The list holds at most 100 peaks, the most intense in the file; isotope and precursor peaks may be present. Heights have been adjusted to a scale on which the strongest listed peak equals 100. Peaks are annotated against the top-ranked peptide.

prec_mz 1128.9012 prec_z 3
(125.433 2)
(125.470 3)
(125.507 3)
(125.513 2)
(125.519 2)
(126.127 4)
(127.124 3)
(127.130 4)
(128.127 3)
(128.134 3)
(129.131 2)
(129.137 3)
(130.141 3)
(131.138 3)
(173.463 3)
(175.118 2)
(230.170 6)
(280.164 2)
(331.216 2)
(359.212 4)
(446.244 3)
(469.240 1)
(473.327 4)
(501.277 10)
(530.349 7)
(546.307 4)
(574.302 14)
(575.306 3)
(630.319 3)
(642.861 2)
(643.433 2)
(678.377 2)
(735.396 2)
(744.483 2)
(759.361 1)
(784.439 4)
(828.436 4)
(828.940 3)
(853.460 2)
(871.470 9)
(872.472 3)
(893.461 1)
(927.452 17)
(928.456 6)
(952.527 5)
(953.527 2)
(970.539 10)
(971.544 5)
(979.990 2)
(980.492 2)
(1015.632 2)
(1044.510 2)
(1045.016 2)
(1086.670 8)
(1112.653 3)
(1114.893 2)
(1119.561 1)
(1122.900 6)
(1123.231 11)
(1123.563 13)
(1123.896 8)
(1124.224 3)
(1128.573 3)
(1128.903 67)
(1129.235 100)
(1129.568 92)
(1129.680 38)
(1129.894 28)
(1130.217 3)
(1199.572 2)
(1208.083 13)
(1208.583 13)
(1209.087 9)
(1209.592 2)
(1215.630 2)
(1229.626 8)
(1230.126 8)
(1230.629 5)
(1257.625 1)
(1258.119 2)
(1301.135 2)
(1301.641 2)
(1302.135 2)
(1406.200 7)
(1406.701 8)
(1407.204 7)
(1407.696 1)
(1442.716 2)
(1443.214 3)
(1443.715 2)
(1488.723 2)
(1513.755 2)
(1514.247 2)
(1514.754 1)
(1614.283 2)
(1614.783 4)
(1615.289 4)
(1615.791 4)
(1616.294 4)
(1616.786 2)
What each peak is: y1 (175.118) | y5 (501.277) | y6 (630.319) | y7 (759.361) | y9 (927.452) | y10 2+ (642.861) | y11 2+ (678.377) | y12 2+ (735.396) | y13 2+ (828.436) | y16 2+ (979.990) | y17 2+ (1044.510) | y20 2+ (1208.083) | y21 2+ (1257.625) | y22 2+ (1301.135) | y24 2+ (1406.200) | y25 3+ (980.492) | b1 (359.212) | b2 (446.244) | b3 (574.302) | b5 (784.439) | b6 (871.470) | b7 (970.539) | b12 (1513.755) | b18 2+ (1229.626) | b22 2+ (1442.716) | y20-NH3 2+ (1199.572) | b6-H2O (853.460) | b7-H2O (952.527) | a1 (331.216) | a3 (546.307) | p-H2O 3+ (1122.900) | p 3+ (1128.903) | tag ion (230.170) | reporter (126.127) | reporter (127.124) | reporter (127.130) | reporter (128.127) | reporter (128.134) | reporter (129.131) | reporter (129.137) | reporter (130.141) | reporter (131.138) | b3 isotope (575.306) | y13 2+ isotope (828.940) | b6 isotope (872.472) | y9 isotope (928.456) | b7-H2O isotope (953.527) | b7 isotope (971.544) | y17 2+ isotope (1045.016) | p-H2O 3+ isotope (1123.231) | p-H2O 3+ 2nd isotope (1123.563) | p-H2O 3+ 3rd isotope (1123.896) | p 3+ isotope (1129.235) | p 3+ 2nd isotope (1129.568) | p 3+ 3rd isotope (1129.894) | y20 2+ isotope (1208.583) | y20 2+ 2nd isotope (1209.087) | y20 2+ 3rd isotope (1209.592) | b18 2+ isotope (1230.126) | b18 2+ 2nd isotope (1230.629) | y21 2+ isotope (1258.119) | y22 2+ isotope (1301.641) | y22 2+ 2nd isotope (1302.135) | y24 2+ isotope (1406.701) | y24 2+ 2nd isotope (1407.204) | y24 2+ 3rd isotope (1407.696) | b22 2+ isotope (1443.214) | b22 2+ 2nd isotope (1443.715) | b12 isotope (1514.754)
Candidate: [TMT6plex]-ESQPLSVPTEESSEWNAK[TMT6plex]PAEEPAASR [99%]
Chemical formula: C140[13C]8H232N36[15N]2O52 | Monoisotopic mass: 3383.6887 Da | Mass error: -2.0 ppm | Explained intensity: 83% | Bonds covered: 18 of 26 | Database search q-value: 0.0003 | Measured neutral mass: 3383.682 Da | Stretches of unproven order: P4-L5, P8-E10, S13-E14, P19-A20, P23-S26

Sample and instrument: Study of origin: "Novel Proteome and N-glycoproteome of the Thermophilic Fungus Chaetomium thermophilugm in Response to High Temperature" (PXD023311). Organism(s): Thermochaetoides thermophila. Sample conditions: strain: CGMCC 3.17990; material: mycelium; medium: CCM medium; time: 3 days growth; temperature: 30, 50 and 55 °C mixed in one TMT set; fraction: 4. The protein sample was treated with trypsin for digestion. Run on Q Exactive Plus, fragmented with HCD.